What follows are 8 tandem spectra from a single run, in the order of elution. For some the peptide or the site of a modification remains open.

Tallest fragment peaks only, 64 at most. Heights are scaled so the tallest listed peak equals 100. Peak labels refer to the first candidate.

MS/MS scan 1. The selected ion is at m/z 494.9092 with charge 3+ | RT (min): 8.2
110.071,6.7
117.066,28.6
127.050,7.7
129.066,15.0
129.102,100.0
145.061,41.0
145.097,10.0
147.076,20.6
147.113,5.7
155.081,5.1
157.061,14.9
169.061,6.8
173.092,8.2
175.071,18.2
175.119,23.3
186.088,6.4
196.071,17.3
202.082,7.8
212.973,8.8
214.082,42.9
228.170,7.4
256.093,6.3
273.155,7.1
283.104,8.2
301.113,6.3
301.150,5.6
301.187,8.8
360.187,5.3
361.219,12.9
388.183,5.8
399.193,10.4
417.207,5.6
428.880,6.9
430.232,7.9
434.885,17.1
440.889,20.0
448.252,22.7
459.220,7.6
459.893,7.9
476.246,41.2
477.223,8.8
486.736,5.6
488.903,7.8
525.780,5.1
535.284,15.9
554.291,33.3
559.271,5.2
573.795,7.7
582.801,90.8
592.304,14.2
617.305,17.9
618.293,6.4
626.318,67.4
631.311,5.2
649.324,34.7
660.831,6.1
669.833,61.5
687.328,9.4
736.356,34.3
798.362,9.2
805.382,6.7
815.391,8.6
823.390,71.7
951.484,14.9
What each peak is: 129.102: y1-H2O, 582.801: y13^2+, 823.390: y9, 626.318: y14^2+, 669.833: y15^2+, 214.082: b3-H2O, 476.246: y10^2+, 145.061: b2, 649.324: y7, 736.356: y8, 554.291: y12^2+, 117.066: a2, 448.252: y4, 147.076: int. SS-CO, 175.071: int. SS, 617.305: y14-H2O^2+, 535.284: y5, 157.061: int. SS-H2O, 951.484: y10, 592.304: y6, 361.219: y3, 430.232: y4-H2O, 488.903: precursor-H2O^3+, 127.050: b2-H2O, 573.795: y13-H2O^2+, 805.382: y9-H2O, 301.113: b4-H2O, 660.831: y15-H2O^2+, 147.113: y1, 631.311: y7-H2O, 525.780: y11^2+
Ranked matches:
1. GSSSGGVKSSGGSSS[+27.9949]VK - medium, 65%
2. GSSSGGVKSSGGSS[+27.9949]SVK - very low, 20%
Measured neutral mass: 1481.706 Da

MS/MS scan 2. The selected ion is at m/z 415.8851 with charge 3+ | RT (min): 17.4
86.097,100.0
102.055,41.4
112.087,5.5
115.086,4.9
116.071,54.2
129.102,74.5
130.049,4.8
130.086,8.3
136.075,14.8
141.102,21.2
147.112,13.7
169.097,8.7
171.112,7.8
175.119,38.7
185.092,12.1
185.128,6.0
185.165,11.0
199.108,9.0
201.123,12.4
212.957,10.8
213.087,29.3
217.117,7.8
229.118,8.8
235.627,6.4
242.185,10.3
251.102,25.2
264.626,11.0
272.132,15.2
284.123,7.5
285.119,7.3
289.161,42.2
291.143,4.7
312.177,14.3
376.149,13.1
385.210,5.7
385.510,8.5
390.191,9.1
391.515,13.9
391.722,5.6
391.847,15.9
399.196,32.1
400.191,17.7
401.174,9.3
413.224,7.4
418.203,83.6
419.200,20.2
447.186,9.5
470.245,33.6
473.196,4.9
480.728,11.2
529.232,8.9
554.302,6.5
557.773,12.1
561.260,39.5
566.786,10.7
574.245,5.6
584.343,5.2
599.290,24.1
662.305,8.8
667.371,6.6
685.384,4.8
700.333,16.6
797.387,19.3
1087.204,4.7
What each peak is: 86.097: imm L/I, 418.203: y3, 289.161: y2, 102.055: imm E, 561.260: y4, 175.119: y1, 470.245: b8-H2O^2+, 400.191: y3-H2O, 272.132: y2-NH3, 557.773: y9-H2O^2+, 566.786: y9^2+, 242.185: b2, 401.174: y3-NH3, 662.305: y5, 667.371: b6-H2O, 112.087: imm R-NH3, 584.343: b5, 685.384: b6
Ranked matches:
1. IKVENTE[+14.0157]ENR - fairly high, 90%
Mods: methylation on E7; Measured neutral mass: 1244.633 Da; Residues whose order the peaks leave open: V3-N5

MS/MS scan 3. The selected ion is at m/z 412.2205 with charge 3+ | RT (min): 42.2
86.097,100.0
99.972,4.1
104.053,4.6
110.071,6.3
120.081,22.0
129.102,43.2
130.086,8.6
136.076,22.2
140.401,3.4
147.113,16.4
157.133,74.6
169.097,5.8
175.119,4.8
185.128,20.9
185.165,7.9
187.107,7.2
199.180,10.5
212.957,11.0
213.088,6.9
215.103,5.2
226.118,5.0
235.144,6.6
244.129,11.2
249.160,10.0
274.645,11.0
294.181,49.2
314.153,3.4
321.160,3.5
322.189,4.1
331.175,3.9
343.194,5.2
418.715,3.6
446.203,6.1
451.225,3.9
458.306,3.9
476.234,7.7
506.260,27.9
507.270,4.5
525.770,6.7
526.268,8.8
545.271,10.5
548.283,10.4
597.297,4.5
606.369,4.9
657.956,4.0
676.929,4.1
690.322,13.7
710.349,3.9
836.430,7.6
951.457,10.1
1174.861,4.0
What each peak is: 86.097: imm L/I, 157.133: a2, 294.181: y2, 129.102: y1-H2O, 506.260: y4, 120.081: imm F, 185.128: b2, 147.113: y1, 690.322: y5-H2O, 244.129: int. DK, 545.271: int. VDKW[+15.9949], 951.457: y7, 526.268: y8^2+ 13C, 130.086: y1-NH3, 476.234: y7^2+, 836.430: y6, 187.107: int. VD-CO, 213.088: int. PD, 525.770: y8^2+, 446.203: int. DKW[+15.9949], 215.103: int. VD, 331.175: int. KW[+15.9949], 418.715: y6^2+
Ranked matches:
1. ALVDKW[+15.9949]PDFK - medium, 75%
Measured neutral mass: 1233.640 Da

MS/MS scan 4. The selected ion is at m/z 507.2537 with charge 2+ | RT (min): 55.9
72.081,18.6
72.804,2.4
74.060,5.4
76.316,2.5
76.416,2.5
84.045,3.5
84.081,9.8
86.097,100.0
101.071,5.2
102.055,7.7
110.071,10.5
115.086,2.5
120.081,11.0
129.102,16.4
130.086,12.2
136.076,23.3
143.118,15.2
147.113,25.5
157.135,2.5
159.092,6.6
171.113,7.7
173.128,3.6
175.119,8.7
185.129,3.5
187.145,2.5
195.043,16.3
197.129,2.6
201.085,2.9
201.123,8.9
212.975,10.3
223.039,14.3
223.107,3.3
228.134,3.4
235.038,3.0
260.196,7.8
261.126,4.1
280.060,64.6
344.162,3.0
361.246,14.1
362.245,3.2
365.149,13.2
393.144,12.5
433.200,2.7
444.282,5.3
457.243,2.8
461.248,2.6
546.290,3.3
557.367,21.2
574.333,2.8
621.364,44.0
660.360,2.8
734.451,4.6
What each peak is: 86.097: imm L/I, 280.060: b3, 621.364: y5, 147.113: y1, 557.367: y5-CH4SO, 129.102: y1-H2O, 195.043: a2, 143.118: int. GL-CO, 223.039: b2, 361.246: y3, 365.149: a4, 393.144: b4, 130.086: y1-NH3, 84.081: imm K-NH3, 260.196: y2, 171.113: int. GL, 74.060: imm T, 444.282: y4-CH4SO, 734.451: y6, 261.126: int. LM[+15.9949]
Ranked matches:
1. C[+47.9847]AGLLM[+15.9949]TLK - fairly high, 85%
Mods: trioxidation on C1 and oxidation on M6; Measured neutral mass: 1012.493 Da; Residues whose order the peaks leave open: C1-A2, L5-M6

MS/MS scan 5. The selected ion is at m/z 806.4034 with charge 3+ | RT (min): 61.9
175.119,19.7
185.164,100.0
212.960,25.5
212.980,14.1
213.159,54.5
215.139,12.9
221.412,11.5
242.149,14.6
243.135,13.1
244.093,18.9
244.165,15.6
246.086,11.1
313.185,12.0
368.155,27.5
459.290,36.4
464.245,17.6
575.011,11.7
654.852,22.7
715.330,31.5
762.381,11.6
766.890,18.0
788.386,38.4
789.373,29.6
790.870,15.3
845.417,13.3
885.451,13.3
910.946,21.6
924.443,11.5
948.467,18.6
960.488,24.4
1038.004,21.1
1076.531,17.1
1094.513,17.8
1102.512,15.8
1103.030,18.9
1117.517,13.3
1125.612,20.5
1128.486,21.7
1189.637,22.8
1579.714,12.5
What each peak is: 185.164: a2, 213.159: b2, 459.290: y4, 1189.637: y10, 1038.004: y18^2+, 1125.612: y10-CH4SO, 948.467: y8, 1076.531: y9, 1102.512: y19^2+, 313.185: int. PSK
Ranked matches:
1. VLENNSDLDQVLQDVQM[+15.9949]PSKK as its M+1 isotope - medium, 70%
2. VLENNSDLDQ[+0.9840]VLQDVQM[+15.9949]PSKK - very low, 15%
Measured neutral mass: 2416.188 Da (M+1 peak)

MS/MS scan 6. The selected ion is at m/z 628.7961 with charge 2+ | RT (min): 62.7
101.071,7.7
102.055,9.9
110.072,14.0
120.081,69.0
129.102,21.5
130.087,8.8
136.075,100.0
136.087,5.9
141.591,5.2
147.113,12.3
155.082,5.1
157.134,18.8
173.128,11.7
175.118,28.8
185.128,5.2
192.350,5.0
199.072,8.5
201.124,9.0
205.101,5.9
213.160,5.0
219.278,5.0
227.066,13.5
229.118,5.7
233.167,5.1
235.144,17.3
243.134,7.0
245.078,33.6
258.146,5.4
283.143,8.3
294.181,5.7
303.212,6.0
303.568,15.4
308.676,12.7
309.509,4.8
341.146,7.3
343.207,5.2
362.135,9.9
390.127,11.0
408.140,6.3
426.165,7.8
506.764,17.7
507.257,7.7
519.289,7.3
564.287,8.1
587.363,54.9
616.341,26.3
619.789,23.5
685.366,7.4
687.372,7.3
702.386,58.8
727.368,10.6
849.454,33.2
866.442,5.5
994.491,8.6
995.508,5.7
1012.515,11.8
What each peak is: 136.075: imm Y, 120.081: imm F, 702.386: y6, 587.363: y5, 245.078: b2, 849.454: y7, 175.118: y1, 619.789: precursor-H2O^2+, 506.764: y8^2+, 227.066: b2-H2O, 1012.515: y8, 390.127: b3-H2O, 102.055: a1, 426.165: int. DYF, 685.366: y6-NH3, 408.140: b3, 303.212: y2, 294.181: y5^2+, 995.508: y8-NH3
Ranked matches:
1. EDYFDGNLKR - high, 99%
Mods: none; Measured neutral mass: 1255.578 Da; Residues whose order the peaks leave open: E1-D2, G6-L8

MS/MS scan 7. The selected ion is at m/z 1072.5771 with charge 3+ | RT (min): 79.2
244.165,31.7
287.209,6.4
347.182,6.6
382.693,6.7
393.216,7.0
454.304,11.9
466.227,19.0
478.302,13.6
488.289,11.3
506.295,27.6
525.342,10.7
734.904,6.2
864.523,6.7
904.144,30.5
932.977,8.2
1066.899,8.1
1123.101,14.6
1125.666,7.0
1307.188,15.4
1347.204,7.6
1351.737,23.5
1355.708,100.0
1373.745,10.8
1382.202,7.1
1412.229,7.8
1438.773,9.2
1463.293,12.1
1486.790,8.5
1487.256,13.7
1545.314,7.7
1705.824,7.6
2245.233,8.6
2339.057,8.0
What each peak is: none
Ranked matches: unassigned
Measured neutral mass: 3214.709 Da

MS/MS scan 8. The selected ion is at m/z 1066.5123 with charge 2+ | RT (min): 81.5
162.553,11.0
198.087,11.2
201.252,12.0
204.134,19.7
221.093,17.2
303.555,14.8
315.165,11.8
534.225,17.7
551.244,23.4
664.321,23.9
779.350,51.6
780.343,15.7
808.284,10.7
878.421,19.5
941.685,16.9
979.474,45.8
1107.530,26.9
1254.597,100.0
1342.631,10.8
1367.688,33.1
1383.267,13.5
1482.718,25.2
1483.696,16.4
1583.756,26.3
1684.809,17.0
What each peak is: 1254.597: b11, 779.350: y6, 979.474: y8, 1367.688: y11, 1107.530: y9, 1583.756: y13, 1482.718: y12, 664.321: y5, 551.244: y4, 204.134: y2, 878.421: b8, 534.225: y4-NH3, 221.093: b2, 1684.809: y14, 315.165: y3-H2O
Ranked matches:
1. YGINTTDIFQTVDLW[+31.9898]EGK - fairly high, 90%
Mods: dioxidation on W15; Measured neutral mass: 2131.010 Da; Residues whose order the peaks leave open: Y1-G2, I3-N4, W15-E16, G17-K18

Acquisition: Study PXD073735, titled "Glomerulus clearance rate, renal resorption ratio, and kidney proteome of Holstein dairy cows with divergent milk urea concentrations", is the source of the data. Sample organism: Bos taurus. The sample: strain: German Holstein; material: kidney cortex and medulla; medium: total mixed ration, 15% crude protein. Digestion enzyme: trypsin. The spectra were recorded on Q Exactive HF.